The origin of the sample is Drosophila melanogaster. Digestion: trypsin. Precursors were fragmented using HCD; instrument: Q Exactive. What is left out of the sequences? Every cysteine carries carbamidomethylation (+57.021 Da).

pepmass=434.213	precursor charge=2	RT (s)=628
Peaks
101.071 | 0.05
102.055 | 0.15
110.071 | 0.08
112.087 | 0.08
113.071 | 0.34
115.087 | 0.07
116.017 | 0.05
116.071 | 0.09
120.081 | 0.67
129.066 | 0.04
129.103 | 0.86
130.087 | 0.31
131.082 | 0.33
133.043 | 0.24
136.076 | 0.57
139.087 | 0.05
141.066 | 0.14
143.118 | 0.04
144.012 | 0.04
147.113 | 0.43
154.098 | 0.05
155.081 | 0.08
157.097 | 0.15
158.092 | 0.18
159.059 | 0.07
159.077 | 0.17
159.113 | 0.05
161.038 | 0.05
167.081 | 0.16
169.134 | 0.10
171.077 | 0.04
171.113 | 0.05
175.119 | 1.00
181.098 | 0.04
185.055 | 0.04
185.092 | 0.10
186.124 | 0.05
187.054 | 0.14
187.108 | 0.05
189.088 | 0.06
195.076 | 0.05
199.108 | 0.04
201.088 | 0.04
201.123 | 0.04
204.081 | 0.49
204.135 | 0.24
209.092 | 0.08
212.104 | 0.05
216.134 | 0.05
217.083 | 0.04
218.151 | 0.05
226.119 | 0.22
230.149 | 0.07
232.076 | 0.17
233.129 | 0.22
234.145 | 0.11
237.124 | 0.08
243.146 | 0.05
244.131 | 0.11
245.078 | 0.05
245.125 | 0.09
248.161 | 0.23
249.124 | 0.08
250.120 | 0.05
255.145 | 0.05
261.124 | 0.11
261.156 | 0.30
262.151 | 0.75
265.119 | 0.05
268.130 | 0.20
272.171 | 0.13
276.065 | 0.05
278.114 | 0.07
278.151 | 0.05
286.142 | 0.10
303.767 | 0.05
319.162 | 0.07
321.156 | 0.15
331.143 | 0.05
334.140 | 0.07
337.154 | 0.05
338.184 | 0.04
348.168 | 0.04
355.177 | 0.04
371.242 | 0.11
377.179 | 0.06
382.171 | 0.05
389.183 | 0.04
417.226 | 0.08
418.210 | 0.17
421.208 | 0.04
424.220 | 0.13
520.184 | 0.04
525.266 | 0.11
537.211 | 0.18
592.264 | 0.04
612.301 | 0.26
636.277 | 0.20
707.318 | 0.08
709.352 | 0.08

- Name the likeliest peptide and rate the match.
  GTPSTYNK 0.99

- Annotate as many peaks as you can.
  129.103 = y1-H2O | 130.087 = y1-NH3 | 131.082 = a2 | 136.076 = immonium Y | 141.066 = b2-H2O | 147.113 = y1 | 159.077 = b2 | 243.146 = y2-H2O | 244.131 = y2-NH3 | 261.156 = y2 | 268.130 = internal TPS-H2O | 286.142 = internal TPS | 355.177 = y6++ | 424.220 = y3 | 525.266 = y4 | 612.301 = y5 | 709.352 = y6

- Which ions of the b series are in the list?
  b2.

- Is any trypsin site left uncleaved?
  No site was missed.